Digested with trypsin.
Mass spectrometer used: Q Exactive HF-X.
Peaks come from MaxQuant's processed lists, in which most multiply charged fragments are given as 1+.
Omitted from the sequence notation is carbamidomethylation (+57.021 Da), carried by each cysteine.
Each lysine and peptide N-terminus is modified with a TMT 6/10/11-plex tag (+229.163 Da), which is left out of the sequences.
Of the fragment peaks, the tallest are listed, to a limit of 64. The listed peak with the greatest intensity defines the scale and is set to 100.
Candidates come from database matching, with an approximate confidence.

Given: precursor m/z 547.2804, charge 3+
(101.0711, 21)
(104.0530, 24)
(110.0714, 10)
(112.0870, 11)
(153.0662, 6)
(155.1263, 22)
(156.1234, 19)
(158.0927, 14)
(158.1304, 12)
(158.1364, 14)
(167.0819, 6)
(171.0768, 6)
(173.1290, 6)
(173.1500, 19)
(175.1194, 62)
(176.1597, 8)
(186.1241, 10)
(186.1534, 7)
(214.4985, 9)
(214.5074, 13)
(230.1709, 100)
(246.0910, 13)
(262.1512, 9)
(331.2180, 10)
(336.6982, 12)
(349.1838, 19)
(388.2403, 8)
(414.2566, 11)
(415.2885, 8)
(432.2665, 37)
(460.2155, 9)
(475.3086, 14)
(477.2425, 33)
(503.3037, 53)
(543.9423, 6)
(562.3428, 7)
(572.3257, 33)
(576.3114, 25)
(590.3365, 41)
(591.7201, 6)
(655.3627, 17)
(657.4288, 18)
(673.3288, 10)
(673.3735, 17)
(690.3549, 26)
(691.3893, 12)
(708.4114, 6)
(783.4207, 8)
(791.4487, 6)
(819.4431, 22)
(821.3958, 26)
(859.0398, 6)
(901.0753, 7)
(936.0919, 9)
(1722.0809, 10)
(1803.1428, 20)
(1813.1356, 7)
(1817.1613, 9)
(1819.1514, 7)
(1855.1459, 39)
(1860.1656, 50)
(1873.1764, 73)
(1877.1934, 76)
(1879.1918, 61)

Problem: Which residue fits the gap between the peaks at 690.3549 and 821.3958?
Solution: Measured gap 131.0409 versus residue mass 131.0405: a match to methionine (M).

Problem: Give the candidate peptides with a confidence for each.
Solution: TTASTQMNVQSSR
Conf.: confident

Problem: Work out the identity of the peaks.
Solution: 101.07 is imm Q; 104.05 is imm M; 112.09 is imm R-NH3; 158.09 is y1-NH3; 175.12 is y1; 230.17 is cleaved tag; 262.15 is y2; 331.22 is b1; 349.18 is y3; 414.26 is b2-H2O; 432.27 is b2; 460.22 is y4-NH3; 475.31 is a3; 477.24 is y4; 503.30 is b3; 562.34 is a4; 572.33 is b4-H2O; 576.31 is y5; 590.34 is b4; 673.33 is y6-NH3; 673.37 is b5-H2O; 690.35 is y6; 691.39 is b5; 791.45 is a6; 819.44 is b6; 821.40 is y7

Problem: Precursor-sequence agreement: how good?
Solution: The m/z should be 547.2806 in theory, so the error is -0.3 ppm.

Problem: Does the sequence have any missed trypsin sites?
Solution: Count: 0.

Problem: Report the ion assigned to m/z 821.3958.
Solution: m/z 821.3958: y7, the last 7 residues (MNVQSSR), charge 1+.

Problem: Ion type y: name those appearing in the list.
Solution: y1, y2, y3, y4, y5, y6 and y7.